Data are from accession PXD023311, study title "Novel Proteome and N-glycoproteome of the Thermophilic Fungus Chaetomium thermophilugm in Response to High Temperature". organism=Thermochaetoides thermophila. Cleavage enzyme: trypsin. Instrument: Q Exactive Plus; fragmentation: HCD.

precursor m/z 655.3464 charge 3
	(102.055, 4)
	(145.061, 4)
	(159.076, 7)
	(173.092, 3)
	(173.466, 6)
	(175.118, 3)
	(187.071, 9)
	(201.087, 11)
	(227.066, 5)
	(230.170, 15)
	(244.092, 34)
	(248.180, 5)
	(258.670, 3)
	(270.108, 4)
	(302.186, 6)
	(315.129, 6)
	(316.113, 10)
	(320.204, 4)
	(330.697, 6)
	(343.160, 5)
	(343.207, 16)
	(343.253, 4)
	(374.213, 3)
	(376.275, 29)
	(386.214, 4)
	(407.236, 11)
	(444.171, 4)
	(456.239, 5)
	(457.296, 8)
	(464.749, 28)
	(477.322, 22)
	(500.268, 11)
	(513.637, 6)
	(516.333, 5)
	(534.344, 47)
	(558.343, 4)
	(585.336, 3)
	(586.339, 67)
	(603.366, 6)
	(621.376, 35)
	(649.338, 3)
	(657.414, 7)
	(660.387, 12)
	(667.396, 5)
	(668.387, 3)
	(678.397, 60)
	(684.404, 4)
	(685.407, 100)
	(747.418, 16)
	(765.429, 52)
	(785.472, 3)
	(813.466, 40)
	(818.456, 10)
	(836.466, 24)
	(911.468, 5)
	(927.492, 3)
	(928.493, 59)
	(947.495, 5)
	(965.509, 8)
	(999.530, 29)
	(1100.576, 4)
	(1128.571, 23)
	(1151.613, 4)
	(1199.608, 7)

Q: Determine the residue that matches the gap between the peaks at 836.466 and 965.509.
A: A gap of 129.043 fits glutamate (E), residue mass 129.043.

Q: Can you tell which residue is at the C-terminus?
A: Lysine, written K.

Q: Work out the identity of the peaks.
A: y1 at 376.275; y2 at 477.322; y3 at 534.344; y4 at 621.376; y5 at 678.397; y6 at 765.429; y7 at 836.466; y8 at 965.509; b1 at 343.253; b2 at 457.296; b3 at 586.339; b4 at 685.407; b5 at 813.466; b6 at 928.493; b7 at 999.530; b8 at 1128.571; b9 at 1199.608; y3-H2O at 516.333; y3-H2O++ at 258.670; y4-H2O at 603.366; y4-H2O++ at 302.186; y5-H2O at 660.387; y5-H2O++ at 330.697; y6-H2O at 747.418; y6-H2O++ at 374.213; y7-H2O at 818.456; y8-H2O at 947.495; b4-H2O at 667.396; b4-NH3 at 668.387; b6-NH3 at 911.468; a3 at 558.343; a4 at 657.414; a5 at 785.472; a8 at 1100.576; int. SG at 145.061; int. AS at 159.076; int. AE-CO at 173.092; int. DA at 187.071; int. AE at 201.087; int. NE at 244.092; int. QDA at 315.129; int. DAE at 316.113; int. NEV at 343.160; int. QDAE at 444.171; E immonium at 102.055; tag ion at 230.170

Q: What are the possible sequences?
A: [+229.1629]-LNEVQDAEASGSGTK[+229.1629] [0.99]

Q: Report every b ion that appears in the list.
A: b1, b2, b3, b4, b5, b6, b7, b8 and b9.

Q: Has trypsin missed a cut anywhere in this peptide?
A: It has none.

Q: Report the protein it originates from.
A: Uncharacterized protein (CTHT_0038100, G0S8A2, Chaetomium thermophilum), residues 35 to 49.

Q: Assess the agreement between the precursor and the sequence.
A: The calculated m/z comes out at 655.3494, for an error of -4.6 ppm.